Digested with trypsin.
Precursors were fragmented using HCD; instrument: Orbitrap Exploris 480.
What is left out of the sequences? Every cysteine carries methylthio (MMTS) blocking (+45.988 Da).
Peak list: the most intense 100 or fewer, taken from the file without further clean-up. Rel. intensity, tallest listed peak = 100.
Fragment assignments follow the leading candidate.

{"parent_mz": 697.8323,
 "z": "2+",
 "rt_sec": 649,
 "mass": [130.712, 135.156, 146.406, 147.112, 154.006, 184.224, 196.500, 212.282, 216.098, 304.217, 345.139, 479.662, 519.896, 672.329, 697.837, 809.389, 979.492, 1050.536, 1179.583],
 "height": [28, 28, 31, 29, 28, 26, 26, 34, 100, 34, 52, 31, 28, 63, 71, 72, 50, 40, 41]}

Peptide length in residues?
The peptide is 13 residues long.

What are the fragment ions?
* 147.112 = y1
* 672.329 = y6
* 809.389 = y7
* 979.492 = y9
* 1050.536 = y10
* 1179.583 = y11
* 216.098 = b2
* 345.139 = b3
* 697.837 = prec^2

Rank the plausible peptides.
  SQEAAVHHETSAK | very strong